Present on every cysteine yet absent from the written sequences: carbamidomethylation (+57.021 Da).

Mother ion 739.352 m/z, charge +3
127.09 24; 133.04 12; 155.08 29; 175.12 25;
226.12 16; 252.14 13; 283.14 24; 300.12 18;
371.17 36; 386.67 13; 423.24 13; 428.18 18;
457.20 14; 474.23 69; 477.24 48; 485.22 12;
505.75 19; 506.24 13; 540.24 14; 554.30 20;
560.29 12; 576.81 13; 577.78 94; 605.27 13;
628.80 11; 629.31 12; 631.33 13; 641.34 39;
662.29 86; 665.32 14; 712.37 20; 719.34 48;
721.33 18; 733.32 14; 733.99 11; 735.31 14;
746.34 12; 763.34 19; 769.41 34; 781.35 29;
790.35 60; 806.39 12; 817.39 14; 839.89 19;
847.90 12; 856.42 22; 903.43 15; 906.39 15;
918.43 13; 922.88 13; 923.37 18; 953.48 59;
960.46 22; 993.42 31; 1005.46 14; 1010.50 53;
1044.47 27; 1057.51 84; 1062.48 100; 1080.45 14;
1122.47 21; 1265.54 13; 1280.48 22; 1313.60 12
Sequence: GPAGPP(+15.99)GPP(+15.99)GTSGPPGLQGMP(+15.99)GER
Conf.: 0.60
Ions assigned:
y1: 175.12
y4: 474.23
y5: 605.27
y6: 662.29
y7: 790.35
y8: 903.43
y9: 960.46
y10: 1057.51
y11^2+: 577.78
b2: 155.08
b3: 226.12
b4: 283.14
b10: 817.39
b11: 918.43
b12: 1005.46
b13: 1062.48
b16: 1313.60
y4-17: 457.20
y7-18^2+: 386.67
b8-18: 629.31
b13-18: 1044.47
a2: 127.09
int GPP: 252.14
int P(+15.99)GE: 300.12

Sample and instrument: This sample is of Rattus norvegicus origin. Conditions of this sample: material: decellularized polycaprolactone fiber reinforced biotube. Digest: trypsin. Instrument: Orbitrap Fusion, HCD.